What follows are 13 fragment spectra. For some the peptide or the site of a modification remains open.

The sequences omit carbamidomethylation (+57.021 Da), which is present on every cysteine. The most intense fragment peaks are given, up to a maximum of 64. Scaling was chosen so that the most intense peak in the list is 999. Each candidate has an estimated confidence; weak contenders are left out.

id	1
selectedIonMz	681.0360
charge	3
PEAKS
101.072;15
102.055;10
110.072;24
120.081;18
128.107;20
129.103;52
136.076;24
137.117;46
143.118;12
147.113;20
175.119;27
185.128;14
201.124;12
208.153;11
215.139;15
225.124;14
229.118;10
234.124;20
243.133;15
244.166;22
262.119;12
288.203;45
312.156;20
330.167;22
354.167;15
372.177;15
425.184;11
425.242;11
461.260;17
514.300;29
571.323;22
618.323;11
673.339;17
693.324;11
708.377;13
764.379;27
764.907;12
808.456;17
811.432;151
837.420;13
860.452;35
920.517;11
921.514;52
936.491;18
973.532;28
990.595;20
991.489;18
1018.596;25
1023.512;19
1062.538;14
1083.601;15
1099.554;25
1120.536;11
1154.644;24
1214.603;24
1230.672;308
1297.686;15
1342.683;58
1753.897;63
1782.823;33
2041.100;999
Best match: RRPAQQAPLPDPAEPEIR
Reliability: 90%
Next best: none
Mass error: -0.1 ppm
Taxon: Gallus gallus
Labelled peaks:
immonium Q: 101.072
immonium E: 102.055
y1: 175.119
y2: 288.203
y4: 514.300
b7: 808.456
y7: 811.432
a9: 990.595
b9: 1018.596
y9: 1023.512
b11: 1230.672
b16: 1753.897
prec: 2041.100

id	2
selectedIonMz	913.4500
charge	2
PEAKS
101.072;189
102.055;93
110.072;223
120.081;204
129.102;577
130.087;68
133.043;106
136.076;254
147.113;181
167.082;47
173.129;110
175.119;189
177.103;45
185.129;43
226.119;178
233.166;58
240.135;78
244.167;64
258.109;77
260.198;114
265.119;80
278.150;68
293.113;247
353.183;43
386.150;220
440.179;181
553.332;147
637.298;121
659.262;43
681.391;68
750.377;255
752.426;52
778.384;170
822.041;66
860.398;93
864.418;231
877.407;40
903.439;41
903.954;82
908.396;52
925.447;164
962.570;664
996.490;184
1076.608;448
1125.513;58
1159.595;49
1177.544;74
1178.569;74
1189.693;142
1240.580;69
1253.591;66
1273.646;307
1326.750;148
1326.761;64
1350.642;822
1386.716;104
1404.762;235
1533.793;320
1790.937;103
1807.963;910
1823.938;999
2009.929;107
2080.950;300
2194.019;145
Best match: YEFLNDENKENGIIK
Reliability: 90%
Next best: none
Mass error: -2.2 ppm
Taxon: Gallus gallus
Labelled peaks:
immonium E: 102.055
immonium F: 120.081
y1-H2O: 129.102
y1-NH3: 130.087
immonium Y: 136.076
y1: 147.113
y2: 260.198
a2: 265.119
b2: 293.113
b3: 440.179
y10: 1159.595
y11: 1273.646
y12: 1386.716
y13: 1533.793

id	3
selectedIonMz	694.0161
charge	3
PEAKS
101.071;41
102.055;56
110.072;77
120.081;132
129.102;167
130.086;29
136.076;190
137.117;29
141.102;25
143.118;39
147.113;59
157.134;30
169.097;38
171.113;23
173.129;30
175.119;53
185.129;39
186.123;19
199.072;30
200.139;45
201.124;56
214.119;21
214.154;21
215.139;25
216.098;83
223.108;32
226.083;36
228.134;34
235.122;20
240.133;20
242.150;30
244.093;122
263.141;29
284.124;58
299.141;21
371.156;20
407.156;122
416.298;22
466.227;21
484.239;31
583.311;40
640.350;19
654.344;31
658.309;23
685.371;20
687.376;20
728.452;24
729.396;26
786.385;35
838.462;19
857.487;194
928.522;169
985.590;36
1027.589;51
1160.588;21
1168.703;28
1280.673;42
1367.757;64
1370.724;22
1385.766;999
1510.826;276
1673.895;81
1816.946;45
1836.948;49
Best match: NEYYPADSLVAPTQDLRK
Reliability: 90%
Next best: none
Mass error: -0.4 ppm
Taxon: Gallus gallus
Labelled peaks:
immonium Q: 101.071
immonium E: 102.055
y1-H2O: 129.102
y1-NH3: 130.086
immonium Y: 136.076
y1: 147.113
y3-NH3^2: 200.139
a2: 216.098
b2-H2O: 226.083
b2: 244.093
int(PAD): 284.124
int(PADS): 371.156
b3: 407.156
y3: 416.298
int(PADSL): 484.239
int(PADSLV): 583.311
y7: 857.487
y8: 928.522
y9: 1027.589
y14: 1510.826
y15: 1673.895
y16: 1836.948

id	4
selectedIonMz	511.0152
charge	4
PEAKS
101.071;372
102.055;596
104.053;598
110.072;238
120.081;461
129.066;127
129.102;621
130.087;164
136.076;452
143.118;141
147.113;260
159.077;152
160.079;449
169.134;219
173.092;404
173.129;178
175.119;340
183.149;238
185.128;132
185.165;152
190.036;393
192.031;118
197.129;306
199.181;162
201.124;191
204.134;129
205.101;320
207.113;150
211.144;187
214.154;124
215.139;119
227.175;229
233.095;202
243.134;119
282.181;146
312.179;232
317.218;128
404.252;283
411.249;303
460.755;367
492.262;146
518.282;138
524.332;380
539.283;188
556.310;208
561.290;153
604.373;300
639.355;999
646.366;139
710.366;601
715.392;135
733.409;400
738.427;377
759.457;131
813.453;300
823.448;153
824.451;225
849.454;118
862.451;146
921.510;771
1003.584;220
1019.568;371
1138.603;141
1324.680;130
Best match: MTGADIKLTDEQVDLVHR
Reliability: 90%
Next best: none
Mass error: +0.3 ppm
Taxon: Gallus gallus
Labelled peaks:
immonium Q: 101.071
immonium E: 102.055
immonium M: 104.053
immonium H: 110.072
y1: 175.119
a2: 205.101
b2: 233.095
y2: 312.179
y3: 411.249
y4: 524.332
y5: 639.355
y6: 738.427
y7-NH3: 849.454
y11: 1324.680

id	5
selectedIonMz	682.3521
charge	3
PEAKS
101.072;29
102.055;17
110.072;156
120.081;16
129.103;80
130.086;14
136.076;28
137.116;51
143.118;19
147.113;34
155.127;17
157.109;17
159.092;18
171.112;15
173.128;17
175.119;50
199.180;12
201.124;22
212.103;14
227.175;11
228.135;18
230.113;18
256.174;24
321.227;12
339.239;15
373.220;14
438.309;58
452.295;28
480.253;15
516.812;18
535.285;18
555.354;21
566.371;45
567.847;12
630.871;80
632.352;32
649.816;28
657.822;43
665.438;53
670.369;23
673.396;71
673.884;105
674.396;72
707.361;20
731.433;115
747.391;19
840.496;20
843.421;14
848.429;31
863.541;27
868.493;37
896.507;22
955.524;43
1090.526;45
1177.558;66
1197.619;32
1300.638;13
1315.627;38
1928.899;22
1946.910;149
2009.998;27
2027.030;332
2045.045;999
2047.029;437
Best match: RPLQVHHSNQTDLSAWR
Reliability: 99%
Next best: none
Mass error: -0.3 ppm
Taxon: Gallus gallus
Labelled peaks:
immonium Q: 101.072
immonium H: 110.072
y1-H2O: 157.109
immonium W: 159.092
y1: 175.119
b9^2: 535.285
y5: 632.352
y11^2: 657.822
b12^2: 707.361
b6: 731.433
y6: 747.391
a7: 840.496
y7: 848.429
b7: 868.493
b8: 955.524
y9: 1090.526
y10: 1177.558
b10: 1197.619
prec: 2045.045

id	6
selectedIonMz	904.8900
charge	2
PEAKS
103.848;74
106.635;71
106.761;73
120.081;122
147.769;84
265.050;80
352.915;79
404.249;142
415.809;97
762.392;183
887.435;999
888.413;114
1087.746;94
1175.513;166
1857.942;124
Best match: DNFTNDQSGPCQRNR
Reliability: 60%
Next best: other (40%)
Labelled peaks:
immonium F: 120.081
y7: 887.435

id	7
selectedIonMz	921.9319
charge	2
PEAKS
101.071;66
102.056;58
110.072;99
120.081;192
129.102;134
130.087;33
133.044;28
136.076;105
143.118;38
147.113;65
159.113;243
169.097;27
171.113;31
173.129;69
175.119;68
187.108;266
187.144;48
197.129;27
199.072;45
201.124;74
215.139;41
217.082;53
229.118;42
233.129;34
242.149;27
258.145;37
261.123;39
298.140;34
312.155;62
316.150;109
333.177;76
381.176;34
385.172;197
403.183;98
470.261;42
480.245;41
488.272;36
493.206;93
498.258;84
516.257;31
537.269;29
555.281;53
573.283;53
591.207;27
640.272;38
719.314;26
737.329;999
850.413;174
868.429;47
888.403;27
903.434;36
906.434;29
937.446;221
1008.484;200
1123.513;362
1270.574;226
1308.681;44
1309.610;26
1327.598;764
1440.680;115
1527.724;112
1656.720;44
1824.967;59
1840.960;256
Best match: SVESLGFDASLPFCGEK
Reliability: 99%
Next best: none
Mass error: -0.7 ppm
Taxon: Gallus gallus
Labelled peaks:
immonium E: 102.056
immonium F: 120.081
y1-H2O: 129.102
y1-NH3: 130.087
immonium C(cam): 133.044
int(LG-CO): 143.118
y1: 147.113
a2: 159.113
b2-H2O: 169.097
int(LG): 171.113
int(SL-CO): 173.129
b2: 187.108
int(ES-H2O): 199.072
int(SL): 201.124
int(ES): 217.082
int(VE): 229.118
y2-H2O: 258.145
b3-H2O: 298.140
b3: 316.150
y3: 333.177
b4-H2O: 385.172
b4: 403.183
y4: 493.206
b5-H2O: 498.258
b6-H2O: 555.281
b6: 573.283
y5: 640.272
y6-H2O: 719.314
y6: 737.329
y7: 850.413
b9-H2O: 888.403
y8: 937.446
y9: 1008.484
y10: 1123.513
y11: 1270.574
y12: 1327.598
y13: 1440.680
y14: 1527.724

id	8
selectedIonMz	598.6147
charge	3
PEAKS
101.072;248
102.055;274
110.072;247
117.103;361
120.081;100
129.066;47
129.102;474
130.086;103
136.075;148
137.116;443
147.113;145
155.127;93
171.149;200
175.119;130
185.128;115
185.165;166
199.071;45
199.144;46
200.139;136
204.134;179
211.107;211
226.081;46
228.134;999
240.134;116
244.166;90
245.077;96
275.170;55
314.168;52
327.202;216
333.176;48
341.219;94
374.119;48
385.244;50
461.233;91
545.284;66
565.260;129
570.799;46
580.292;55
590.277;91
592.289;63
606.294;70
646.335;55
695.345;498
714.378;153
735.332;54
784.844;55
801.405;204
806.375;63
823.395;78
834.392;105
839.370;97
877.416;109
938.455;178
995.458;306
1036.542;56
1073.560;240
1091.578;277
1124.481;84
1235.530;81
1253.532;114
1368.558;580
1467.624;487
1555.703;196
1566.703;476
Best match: VQVVDEEGDQPHQEGK
Reliability: 99%
Next best: none
Mass error: -0.3 ppm
Labelled peaks:
immonium Q: 101.072
immonium E: 102.055
immonium H: 110.072
y1-H2O: 129.102
y1-NH3: 130.086
y1: 147.113
int(VV-CO): 171.149
int(VV): 199.144
a2: 200.139
y2: 204.134
b2-NH3: 211.107
b2: 228.134
int(DE): 245.077
int(VVD): 314.168
b3: 327.202
y3: 333.176
int(DEE): 374.119
y4: 461.233
y5-H2O: 580.292
y6: 695.345
y7-NH3: 806.375
y7: 823.395
b8-NH3: 839.370
y9: 995.458
y10: 1124.481
y11-H2O: 1235.530
y11: 1253.532
y12: 1368.558
y13: 1467.624
y14: 1566.703

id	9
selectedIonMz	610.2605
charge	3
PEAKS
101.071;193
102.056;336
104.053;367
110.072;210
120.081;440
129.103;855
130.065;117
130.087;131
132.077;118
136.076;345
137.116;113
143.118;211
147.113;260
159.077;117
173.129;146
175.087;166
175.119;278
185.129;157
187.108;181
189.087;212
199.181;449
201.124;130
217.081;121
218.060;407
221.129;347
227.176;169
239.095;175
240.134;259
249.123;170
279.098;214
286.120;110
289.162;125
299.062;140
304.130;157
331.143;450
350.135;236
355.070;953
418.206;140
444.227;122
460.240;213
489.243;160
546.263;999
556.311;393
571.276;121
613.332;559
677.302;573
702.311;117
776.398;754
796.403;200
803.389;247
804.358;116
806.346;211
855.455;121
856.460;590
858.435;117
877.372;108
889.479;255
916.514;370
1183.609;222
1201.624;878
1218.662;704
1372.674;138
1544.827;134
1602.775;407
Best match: YDALGEDTSAEMGAENR
Reliability: 99%
Next best: none
Mass error: +0.8 ppm
Taxon: Gallus gallus
Labelled peaks:
immonium E: 102.056
immonium M: 104.053
immonium Y: 136.076
y1: 175.119
b2: 279.098
y2: 289.162
b3: 350.135
y3: 418.206
y4: 489.243
y5: 546.263
y6: 677.302
y7: 806.346

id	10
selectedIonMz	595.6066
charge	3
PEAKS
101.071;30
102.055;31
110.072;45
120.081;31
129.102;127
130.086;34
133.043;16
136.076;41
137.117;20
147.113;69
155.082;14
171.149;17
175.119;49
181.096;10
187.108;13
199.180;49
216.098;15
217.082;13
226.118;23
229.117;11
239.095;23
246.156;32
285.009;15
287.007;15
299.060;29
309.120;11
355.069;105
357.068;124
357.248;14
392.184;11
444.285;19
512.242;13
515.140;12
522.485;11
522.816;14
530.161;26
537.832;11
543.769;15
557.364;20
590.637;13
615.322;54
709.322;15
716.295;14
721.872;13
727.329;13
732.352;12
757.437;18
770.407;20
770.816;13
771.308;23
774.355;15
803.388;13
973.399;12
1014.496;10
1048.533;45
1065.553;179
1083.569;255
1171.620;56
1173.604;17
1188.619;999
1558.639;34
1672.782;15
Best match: IIQDNVEGHDSSEDAR
Reliability: 90%
Next best: none
Mass error: +0.4 ppm
Taxon: Gallus gallus
Labelled peaks:
immonium Q: 101.071
immonium E: 102.055
immonium H: 110.072
y1: 175.119
y3^2: 181.096
a2: 199.180
y2: 246.156
y14-H2O^2: 770.816
y14-NH3^2: 771.308
y9: 973.399
y14: 1558.639

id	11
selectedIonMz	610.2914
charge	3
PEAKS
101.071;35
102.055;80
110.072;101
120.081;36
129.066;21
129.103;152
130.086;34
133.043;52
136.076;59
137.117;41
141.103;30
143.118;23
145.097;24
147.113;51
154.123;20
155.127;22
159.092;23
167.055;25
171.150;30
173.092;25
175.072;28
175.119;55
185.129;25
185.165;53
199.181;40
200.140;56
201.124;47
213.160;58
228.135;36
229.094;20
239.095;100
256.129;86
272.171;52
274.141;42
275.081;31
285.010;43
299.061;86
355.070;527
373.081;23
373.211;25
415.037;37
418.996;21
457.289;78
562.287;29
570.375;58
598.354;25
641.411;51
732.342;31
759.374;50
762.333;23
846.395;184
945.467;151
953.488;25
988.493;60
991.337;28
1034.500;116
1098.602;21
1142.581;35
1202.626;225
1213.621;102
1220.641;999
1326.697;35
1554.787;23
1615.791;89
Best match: CNNNLAEENEALGKPR
Reliability: 90%
Next best: none
Mass error: -0.5 ppm
Taxon: Gallus gallus
Labelled peaks:
immonium E: 102.055
a1: 133.043
y1: 175.119
y2: 272.171
b2: 275.081
y4: 457.289
y5: 570.375
y6: 641.411
y10: 1142.581
y11: 1213.621
y12: 1326.697
y14: 1554.787

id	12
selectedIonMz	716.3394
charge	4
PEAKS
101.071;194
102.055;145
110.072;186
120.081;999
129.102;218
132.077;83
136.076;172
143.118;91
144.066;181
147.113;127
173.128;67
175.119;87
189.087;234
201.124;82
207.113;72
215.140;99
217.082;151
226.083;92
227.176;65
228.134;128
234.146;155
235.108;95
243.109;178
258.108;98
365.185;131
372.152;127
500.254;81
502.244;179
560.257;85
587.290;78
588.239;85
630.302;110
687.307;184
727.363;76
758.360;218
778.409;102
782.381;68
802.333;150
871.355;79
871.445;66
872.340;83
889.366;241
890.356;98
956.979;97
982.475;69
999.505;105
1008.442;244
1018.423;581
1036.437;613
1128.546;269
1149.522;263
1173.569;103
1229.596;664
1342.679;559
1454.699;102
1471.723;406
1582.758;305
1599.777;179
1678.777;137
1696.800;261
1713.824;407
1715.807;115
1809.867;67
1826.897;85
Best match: DTFSHVDSFLNQELTEQLQQHMSK
Reliability: 98%
Next best: none
Mass error: -0.2 ppm
Taxon: Gallus gallus
Labelled peaks:
immonium Q: 101.071
immonium E: 102.055
immonium H: 110.072
immonium F: 120.081
y1-H2O: 129.102
y1: 147.113
a2: 189.087
int(FS-CO): 207.113
int(LT): 215.140
b2: 217.082
int(LN): 228.134
y2: 234.146
int(FS): 235.108
y4-NH3^2: 243.109
int(QE): 258.108
y3: 365.185
int(NQE): 372.152
y8^2: 500.254
y4: 502.244
b5: 588.239
y5: 630.302
b6: 687.307
y12-H2O^2: 727.363
y6: 758.360
b7: 802.333
b8-H2O: 871.355
y7: 871.445
b8: 889.366
y8-NH3: 982.475
y8: 999.505
a9: 1008.442
b9-H2O: 1018.423
b9: 1036.437
y9: 1128.546
b10: 1149.522
y10: 1229.596
y11: 1342.679
y12-NH3: 1454.699
y12: 1471.723
y13-NH3: 1582.758
y13: 1599.777
y14-NH3: 1696.800
y14: 1713.824
y15-NH3: 1809.867
y15: 1826.897

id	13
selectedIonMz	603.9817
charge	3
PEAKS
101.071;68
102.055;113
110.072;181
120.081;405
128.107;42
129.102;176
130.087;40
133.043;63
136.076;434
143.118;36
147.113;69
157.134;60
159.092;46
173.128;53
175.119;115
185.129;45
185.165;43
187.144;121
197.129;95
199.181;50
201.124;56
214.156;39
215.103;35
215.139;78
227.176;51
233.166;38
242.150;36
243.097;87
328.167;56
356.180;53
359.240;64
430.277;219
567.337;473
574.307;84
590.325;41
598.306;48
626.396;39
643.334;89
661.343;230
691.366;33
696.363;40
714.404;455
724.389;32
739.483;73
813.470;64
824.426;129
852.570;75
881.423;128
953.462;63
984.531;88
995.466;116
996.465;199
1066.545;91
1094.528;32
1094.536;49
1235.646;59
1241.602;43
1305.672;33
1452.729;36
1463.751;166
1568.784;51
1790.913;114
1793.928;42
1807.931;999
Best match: MLIFASYGNVFHAIAR
Reliability: 90%
Next best: none
Mass error: -9.0 ppm
Labelled peaks:
immonium H: 110.072
immonium F: 120.081
immonium Y: 136.076
y1: 175.119
y3: 359.240
y4: 430.277
y5: 567.337
y10^2: 574.307
prec-NH3^3: 598.306
y6: 714.404
y7: 813.470
y9: 984.531
y12: 1305.672
y13: 1452.729

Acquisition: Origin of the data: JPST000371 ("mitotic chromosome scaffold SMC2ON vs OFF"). The sample under study is from Gallus gallus. Proteolysis was carried out with trypsin. Instrument used: LTQ Orbitrap Velos.